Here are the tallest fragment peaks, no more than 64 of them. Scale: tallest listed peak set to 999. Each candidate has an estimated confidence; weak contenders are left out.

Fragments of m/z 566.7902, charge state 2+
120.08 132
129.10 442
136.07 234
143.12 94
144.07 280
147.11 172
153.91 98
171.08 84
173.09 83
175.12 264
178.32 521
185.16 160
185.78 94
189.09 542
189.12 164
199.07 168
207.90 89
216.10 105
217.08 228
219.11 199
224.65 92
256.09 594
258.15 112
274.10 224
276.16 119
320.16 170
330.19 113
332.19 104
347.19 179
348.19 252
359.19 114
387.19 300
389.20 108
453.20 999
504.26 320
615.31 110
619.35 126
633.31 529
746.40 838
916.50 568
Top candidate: DTGLIEVEEK
How sure: secure
Modified residues: none
Molecular formula: C48H81N11O20
Theoretical neutral mass: 1131.5659 Da
Precursor mass error: -0.1 ppm
Share of listed intensity explained: 51%
Backbone bonds with an ion: 7 of 9
Residues whose order the peaks leave open: D1-T2, V7-E8
Fragment annotation: y1 at 147.11, y2 at 276.16, y4 at 504.26, y5 at 633.31, y6 at 746.40, y8 at 916.50, b2 at 217.08, b3 at 274.10, b4 at 387.19, y1-H2O at 129.10, y2-H2O at 258.15, b2-H2O at 199.07, b3-H2O at 256.09, a2 at 189.09

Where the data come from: The sample analysed here came from Arabidopsis thaliana. Experimental condition: treatment: anti-FLAG immunoprecipitation. Protease used: trypsin. The measurements used Orbitrap Fusion Lumos as the mass spectrometer and HCD for fragmentation.